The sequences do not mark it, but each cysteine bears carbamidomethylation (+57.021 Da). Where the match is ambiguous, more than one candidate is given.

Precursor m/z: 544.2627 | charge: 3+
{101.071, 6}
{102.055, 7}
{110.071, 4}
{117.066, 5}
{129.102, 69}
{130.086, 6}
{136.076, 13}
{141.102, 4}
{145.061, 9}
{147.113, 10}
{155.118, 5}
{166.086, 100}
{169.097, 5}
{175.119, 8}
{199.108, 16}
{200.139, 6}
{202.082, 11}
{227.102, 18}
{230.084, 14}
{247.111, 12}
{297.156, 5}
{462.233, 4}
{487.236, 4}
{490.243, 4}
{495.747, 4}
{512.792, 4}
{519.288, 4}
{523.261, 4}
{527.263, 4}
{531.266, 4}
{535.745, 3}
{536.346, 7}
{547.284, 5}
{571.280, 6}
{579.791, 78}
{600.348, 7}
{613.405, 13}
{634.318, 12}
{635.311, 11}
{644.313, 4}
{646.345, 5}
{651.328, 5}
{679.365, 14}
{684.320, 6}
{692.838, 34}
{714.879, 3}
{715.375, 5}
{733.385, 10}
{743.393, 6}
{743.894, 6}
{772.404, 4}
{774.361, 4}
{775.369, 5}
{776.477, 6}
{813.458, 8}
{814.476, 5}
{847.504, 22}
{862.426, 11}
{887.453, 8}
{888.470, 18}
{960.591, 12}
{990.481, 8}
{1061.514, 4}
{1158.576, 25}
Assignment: VM[+15.9949]PEPAQEVDEKSR, 99%
Monoisotopic mass: 1629.7668 Da | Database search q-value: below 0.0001 | Observed mass: 1629.766 Da | Order not fixed by the main ion series: V1-M2, E11-S13
Ions assigned:
{101.071, 6} = immonium Q
{102.055, 7} = immonium E
{110.071, 4} = unknown
{117.066, 5} = unknown
{129.102, 69} = unknown
{130.086, 6} = unknown
{136.076, 13} = unknown
{141.102, 4} = unknown
{145.061, 9} = unknown
{147.113, 10} = unknown
{155.118, 5} = unknown
{166.086, 100} = unknown
{169.097, 5} = unknown
{175.119, 8} = y(1)
{199.108, 16} = unknown
{200.139, 6} = unknown
{202.082, 11} = unknown
{227.102, 18} = unknown
{230.084, 14} = unknown
{247.111, 12} = b(2)
{297.156, 5} = internal-PAQ
{462.233, 4} = unknown
{487.236, 4} = y(8)-NH3++
{490.243, 4} = unknown
{495.747, 4} = y(8)++
{512.792, 4} = unknown
{519.288, 4} = y(4)
{523.261, 4} = unknown
{527.263, 4} = unknown
{531.266, 4} = y(9)++
{535.745, 3} = unknown
{536.346, 7} = unknown
{547.284, 5} = unknown
{571.280, 6} = y(10)-NH3++
{579.791, 78} = y(10)++
{600.348, 7} = unknown
{613.405, 13} = unknown
{634.318, 12} = y(5)
{635.311, 11} = y(11)-H2O++
{644.313, 4} = y(11)++
{646.345, 5} = unknown
{651.328, 5} = unknown
{679.365, 14} = unknown
{684.320, 6} = y(12)-NH3++
{692.838, 34} = y(12)++
{714.879, 3} = unknown
{715.375, 5} = y(6)-H2O
{733.385, 10} = y(6)
{743.393, 6} = unknown
{743.894, 6} = unknown
{772.404, 4} = unknown
{774.361, 4} = unknown
{775.369, 5} = unknown
{776.477, 6} = unknown
{813.458, 8} = unknown
{814.476, 5} = unknown
{847.504, 22} = unknown
{862.426, 11} = y(7)
{887.453, 8} = unknown
{888.470, 18} = unknown
{960.591, 12} = unknown
{990.481, 8} = y(8)
{1061.514, 4} = y(9)
{1158.576, 25} = y(10)

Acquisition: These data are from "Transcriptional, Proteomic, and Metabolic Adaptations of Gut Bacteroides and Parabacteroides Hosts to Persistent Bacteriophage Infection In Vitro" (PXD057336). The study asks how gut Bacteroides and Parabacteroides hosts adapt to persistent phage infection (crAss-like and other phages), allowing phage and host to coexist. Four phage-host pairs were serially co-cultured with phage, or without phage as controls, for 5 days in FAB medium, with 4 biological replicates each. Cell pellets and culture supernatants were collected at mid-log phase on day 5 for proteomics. Digestion of the proteins employed trypsin. Run on Orbitrap Exploris 480, fragmented with HCD.